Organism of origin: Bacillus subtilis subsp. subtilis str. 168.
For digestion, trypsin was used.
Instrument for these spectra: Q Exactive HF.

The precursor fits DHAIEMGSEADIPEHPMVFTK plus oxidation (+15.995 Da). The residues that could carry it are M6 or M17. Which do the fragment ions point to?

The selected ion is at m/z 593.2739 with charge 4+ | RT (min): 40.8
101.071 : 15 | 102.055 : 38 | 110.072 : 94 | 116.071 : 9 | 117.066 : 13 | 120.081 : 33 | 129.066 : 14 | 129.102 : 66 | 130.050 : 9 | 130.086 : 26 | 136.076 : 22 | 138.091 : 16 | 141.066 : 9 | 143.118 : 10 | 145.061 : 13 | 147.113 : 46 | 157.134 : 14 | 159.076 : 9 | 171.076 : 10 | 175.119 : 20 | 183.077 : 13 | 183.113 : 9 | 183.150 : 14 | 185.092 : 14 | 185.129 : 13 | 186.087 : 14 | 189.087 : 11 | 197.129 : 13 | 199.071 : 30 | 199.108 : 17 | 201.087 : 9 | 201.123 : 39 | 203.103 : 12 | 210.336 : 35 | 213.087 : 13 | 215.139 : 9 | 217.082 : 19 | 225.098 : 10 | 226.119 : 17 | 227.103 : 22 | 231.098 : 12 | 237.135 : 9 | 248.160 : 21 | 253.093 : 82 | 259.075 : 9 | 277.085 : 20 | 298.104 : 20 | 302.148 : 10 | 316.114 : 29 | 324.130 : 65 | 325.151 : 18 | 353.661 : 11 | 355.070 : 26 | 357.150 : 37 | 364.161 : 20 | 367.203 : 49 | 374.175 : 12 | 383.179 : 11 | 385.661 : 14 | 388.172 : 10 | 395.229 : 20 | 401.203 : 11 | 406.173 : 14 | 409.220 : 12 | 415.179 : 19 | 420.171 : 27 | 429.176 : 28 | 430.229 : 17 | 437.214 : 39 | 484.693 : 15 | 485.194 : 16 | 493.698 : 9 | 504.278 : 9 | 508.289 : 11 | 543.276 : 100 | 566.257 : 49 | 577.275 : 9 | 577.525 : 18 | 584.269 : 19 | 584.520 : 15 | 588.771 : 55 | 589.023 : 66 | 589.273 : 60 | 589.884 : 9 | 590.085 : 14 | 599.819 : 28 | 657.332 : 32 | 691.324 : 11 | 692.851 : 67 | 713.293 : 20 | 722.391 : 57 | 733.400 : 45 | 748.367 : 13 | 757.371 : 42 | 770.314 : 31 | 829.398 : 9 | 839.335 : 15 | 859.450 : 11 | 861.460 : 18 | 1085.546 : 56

The modification sits at M6, so the peptide is DHAIEM[Oxidation]GSEADIPEHPMVFTK. Fits M6, not M17: y9^2 at 543.276, y12^2 at 692.851 and y6 at 722.391.

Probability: 99%
Peak annotations:
147.11  y1
248.16  y2
395.23  y3
722.39  y6
859.45  y7
430.23  y7^2
1085.55  y9
543.28  y9^2
599.82  y10^2
657.33  y11^2
692.85  y12^2
757.37  y13^2
829.40  y15^2
253.09  b2
324.13  b3
437.21  b4
566.26  b5
713.29  b6
357.15  b6^2
770.31  b7
385.66  b7^2
429.18  b8^2
493.70  b9^2
129.10  y1-18
130.09  y1-17
116.07  y2-17^2
748.37  y13-18^2
839.34  b8-18
420.17  b8-18^2
484.69  b9-18^2
225.10  a2
409.22  a4
577.28  p-64^4
588.77  p-18^4
589.02  p-17^4
117.07  internal GS-28
145.06  internal GS
157.13  internal AI-28
183.08  internal EA-18
185.13  internal AI
189.09  internal SE-28
199.07  internal SE-18
199.11  internal PE-28
201.09  internal EA
217.08  internal SE
227.10  internal PE
259.08  internal EM[Oxidation]-18
277.09  internal EM[Oxidation]
298.10  internal EAD-18
316.11  internal EAD
364.16  internal PEH
691.32  internal PEHPMV
102.06  imm. E
110.07  imm. H
120.08  imm. F
485.19  b9-18^2 13C
577.53  p-64^4 13C
589.27  p-17^4 13C